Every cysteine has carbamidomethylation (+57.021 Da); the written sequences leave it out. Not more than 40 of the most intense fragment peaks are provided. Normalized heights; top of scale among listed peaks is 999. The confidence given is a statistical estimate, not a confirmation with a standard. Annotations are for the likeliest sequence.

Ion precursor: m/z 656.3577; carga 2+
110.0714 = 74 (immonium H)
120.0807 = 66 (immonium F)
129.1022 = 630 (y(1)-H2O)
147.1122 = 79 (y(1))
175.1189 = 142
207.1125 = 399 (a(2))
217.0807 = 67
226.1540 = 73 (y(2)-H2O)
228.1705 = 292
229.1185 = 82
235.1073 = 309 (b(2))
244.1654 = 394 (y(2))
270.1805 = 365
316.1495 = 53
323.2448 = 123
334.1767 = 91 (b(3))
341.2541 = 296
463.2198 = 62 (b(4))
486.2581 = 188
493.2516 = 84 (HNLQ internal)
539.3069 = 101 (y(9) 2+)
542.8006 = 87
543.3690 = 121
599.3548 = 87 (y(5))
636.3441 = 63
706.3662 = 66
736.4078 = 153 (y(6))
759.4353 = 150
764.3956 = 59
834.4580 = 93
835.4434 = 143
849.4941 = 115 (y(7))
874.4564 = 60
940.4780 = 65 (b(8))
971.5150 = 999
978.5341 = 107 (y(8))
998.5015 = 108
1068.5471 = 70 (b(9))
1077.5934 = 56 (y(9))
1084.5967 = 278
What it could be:
- SFVELHNLQPK (0.99)
Monoisotopic mass: 1310.6983 Da
Error: +2.0 ppm
Matched intensity: 44%
Bonds covered: 8 of 10
Measured neutral mass: 1310.701 Da
Order not shown by the fragments: S1-F2, N7-L8
Probably co-isolated: TDVYAQAVYQR/2 at m/z 657.33, with 175.1189 y(1), 217.0807 b(2), 316.1495 b(3), 636.3441 y(5), 835.4434 y(7), 998.5015 y(8)

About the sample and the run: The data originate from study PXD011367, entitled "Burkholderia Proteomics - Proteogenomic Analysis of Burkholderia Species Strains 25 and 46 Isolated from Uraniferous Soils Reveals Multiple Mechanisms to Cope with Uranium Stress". Source organism: Burkholderia sp. H5.7(2011). Conditions of this sample: strain: SRS-46; genome: SAMN08567954; material: cells; treatment: uranyl nitrate; dose: 1000 µM uranium; time: 1 day; medium: 4 M medium with 0.04% yeast extract. The peptides result from digestion with trypsin. Data acquired on Q Exactive.